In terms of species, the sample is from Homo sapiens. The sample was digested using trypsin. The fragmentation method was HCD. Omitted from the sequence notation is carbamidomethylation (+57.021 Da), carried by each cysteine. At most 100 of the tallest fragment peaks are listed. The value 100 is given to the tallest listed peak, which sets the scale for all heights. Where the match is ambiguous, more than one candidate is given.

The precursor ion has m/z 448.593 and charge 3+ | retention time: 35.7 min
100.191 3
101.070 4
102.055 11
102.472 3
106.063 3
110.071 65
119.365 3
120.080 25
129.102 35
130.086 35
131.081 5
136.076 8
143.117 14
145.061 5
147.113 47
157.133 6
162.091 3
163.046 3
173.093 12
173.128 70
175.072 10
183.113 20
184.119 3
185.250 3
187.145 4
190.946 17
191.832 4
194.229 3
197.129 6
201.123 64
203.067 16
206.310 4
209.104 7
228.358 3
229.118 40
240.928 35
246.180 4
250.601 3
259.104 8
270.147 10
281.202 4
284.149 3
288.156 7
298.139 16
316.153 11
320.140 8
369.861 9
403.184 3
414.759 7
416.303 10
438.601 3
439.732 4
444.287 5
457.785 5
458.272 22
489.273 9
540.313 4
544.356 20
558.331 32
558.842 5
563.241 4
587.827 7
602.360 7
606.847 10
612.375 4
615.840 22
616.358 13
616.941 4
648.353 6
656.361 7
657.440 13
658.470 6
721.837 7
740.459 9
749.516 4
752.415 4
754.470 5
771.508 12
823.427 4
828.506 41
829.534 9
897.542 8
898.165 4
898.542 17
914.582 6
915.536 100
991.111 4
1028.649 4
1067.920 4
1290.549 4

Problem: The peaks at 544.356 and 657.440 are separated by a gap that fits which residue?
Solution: The interval measures 113.084 and matches leucine or isoleucine (L/I), residue mass 113.084.

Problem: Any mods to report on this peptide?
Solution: None to report.

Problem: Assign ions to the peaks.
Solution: [(101.070, "imm. Q"), (129.102, "y1-H2O"), (130.086, "y1-NH3"), (145.061, "internal SG"), (147.113, "y1"), (175.072, "internal DS-CO"), (201.123, "a2"), (203.067, "internal DS"), (229.118, "b2"), (259.104, "internal SGN"), (288.156, "a3"), (298.139, "b3-H2O"), (316.153, "b3"), (403.184, "internal DSIS"), (414.759, "y7++"), (458.272, "y8++"), (544.356, "y4"), (558.331, "y10++"), (615.840, "y11++"), (657.440, "y5"), (828.506, "y7"), (915.536, "y8")]

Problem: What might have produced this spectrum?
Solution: LDSISGNLQRIK
Confidence in the match: 99%
Alternative assignments: none in contention

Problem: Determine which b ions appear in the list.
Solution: b2 and b3.

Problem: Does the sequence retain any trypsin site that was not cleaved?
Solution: It contains 1, located after R10.

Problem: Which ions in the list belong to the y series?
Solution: y1, y4, y5, y7, y8, y10 and y11.